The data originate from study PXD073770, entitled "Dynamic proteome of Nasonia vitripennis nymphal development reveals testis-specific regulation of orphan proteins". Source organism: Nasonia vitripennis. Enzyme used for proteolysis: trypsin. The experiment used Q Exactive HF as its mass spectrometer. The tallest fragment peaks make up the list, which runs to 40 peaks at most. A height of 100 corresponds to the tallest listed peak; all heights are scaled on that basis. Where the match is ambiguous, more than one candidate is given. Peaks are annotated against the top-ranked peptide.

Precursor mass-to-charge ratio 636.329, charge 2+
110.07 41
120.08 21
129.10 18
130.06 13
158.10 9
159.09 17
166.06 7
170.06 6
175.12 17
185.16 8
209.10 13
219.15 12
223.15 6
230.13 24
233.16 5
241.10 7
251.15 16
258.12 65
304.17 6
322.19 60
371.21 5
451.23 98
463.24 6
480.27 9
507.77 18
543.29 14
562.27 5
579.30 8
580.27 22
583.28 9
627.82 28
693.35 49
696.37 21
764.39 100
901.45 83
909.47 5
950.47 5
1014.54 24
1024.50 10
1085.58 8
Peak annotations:
175.12 → y(1) +R
322.19 → y(2) +F
451.23 → y(3) +E
580.27 → y(4) +E
693.35 → y(5) +L
764.39 → y(6) +A
901.45 → y(7) +H
1014.54 → y(8) +I
507.77 → y(8)^2
1085.58 → y(9) +A
543.29 → y(9)^2
258.12 → b(2) +WA
371.21 → b(3) +I
579.30 → b(5) +HA
950.47 → b(8) +LEE
304.17 → y(2)-H2O
230.13 → a(2)
627.82 → precursor-NH3^2
209.10 → int(HA)
223.15 → int(IH-CO)
251.15 → int(IH)
110.07 → immonium H
120.08 → immonium F
159.09 → immonium W
Putative IDs:
  WAIHALEEFR - 0.99
Formula: C60H86N16O15
Matched intensity: 83%
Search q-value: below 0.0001
Protein match: Multifunctional fusion protein (A0A7M7LJ07)
Measured neutral mass: 1270.643 Da